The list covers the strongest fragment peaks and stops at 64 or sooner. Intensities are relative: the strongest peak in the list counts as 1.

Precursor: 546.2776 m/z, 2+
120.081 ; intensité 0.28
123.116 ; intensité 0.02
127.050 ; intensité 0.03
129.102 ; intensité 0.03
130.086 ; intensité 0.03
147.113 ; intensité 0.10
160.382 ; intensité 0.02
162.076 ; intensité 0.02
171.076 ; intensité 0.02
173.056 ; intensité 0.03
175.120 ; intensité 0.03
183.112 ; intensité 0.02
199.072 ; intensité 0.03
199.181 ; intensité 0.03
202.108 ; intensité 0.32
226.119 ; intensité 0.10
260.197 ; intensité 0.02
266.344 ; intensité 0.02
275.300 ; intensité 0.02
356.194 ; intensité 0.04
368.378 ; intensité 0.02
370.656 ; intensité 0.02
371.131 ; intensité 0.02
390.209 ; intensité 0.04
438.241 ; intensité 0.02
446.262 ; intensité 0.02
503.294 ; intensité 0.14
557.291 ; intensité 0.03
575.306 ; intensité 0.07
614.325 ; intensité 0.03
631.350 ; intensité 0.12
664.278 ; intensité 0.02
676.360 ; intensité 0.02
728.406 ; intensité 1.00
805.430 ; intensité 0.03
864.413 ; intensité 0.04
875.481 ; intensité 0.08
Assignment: ESFPQLTNR
Posterior probability: 99%
Lower-ranked matches: none
Modified residues: none
Molecular formula: C47H74N14O16
Calculated monoisotopic mass: 1090.5407 Da
Precursor mass error: -0.1 ppm
Matched intensity: 65%
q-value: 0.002
Order taken from the database: E1-S2, T7-N8
Ion assignments: {"175.120": "y1", "390.209": "y3", "503.294": "y4", "631.350": "y5", "728.406": "y6", "875.481": "y7", "438.241": "y7++", "614.325": "y5-NH3", "356.194": "y6-NH3++", "199.072": "b2-H2O", "226.119": "int. PQ", "120.081": "imm(F)"}

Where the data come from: Species listed for the study: Spodoptera frugiperda and Trichoplusia ni. Recorded for this sample: strain: High Five; material: cells; extract: tryptic peptides, high pH reversed-phase prefractionated; method: MaxQuant Andromeda peak list, HCD FTMS. Digestion: trypsin. Fragments with a clear isotope pattern were recalculated as singly charged ions.